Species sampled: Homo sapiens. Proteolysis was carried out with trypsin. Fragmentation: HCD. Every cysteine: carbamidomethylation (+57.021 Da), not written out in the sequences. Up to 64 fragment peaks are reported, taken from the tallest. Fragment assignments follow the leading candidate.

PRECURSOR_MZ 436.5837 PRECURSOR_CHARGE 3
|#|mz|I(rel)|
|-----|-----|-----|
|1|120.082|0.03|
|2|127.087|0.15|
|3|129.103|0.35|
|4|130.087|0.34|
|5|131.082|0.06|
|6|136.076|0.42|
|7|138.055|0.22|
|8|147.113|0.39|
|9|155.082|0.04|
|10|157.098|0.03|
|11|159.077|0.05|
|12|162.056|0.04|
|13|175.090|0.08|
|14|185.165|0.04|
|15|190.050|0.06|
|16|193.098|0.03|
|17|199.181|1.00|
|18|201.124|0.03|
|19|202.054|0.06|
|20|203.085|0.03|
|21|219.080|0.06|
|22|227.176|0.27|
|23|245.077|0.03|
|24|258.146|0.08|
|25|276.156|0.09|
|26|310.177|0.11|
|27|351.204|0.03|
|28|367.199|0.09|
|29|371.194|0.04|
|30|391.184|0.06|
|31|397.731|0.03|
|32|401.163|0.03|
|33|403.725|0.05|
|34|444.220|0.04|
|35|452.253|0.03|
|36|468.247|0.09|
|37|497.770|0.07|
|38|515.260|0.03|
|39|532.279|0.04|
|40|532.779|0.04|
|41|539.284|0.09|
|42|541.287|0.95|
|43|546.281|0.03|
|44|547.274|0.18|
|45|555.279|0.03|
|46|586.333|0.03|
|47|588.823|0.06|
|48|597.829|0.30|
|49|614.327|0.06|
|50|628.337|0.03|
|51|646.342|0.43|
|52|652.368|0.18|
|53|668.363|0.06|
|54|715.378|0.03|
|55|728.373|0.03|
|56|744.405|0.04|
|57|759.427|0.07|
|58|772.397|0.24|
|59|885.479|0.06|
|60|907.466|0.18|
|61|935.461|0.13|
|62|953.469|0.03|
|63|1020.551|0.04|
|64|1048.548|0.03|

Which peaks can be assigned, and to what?
129.103 y1-H2O+
130.087 y1-NH3+
131.082 internal SA-CO
136.076 imm(Y)
147.113 y1+
159.077 internal SA
199.181 a2+
201.124 internal LS
227.176 b2+
258.146 internal VTG
310.177 y2+
367.199 y3+
397.731 y7++
444.220 internal SAER
468.247 y4+
497.770 y9++
532.279 y10-H2O++
532.779 y10-NH3++
541.287 y10++
588.823 y11-H2O++
597.829 y11++

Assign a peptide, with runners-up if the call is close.
LLSAERAVTGYK
Match probability: 98%

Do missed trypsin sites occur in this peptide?
Uncut after R6; total 1.

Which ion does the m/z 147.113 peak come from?
m/z 147.113 corresponds to y1+, i.e. the last residue (K), charge 1+.

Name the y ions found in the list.
y1, y2, y3, y4, y7, y9, y10 and y11.

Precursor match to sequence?
The m/z should be 436.5821 in theory, so the error is +3.6 ppm.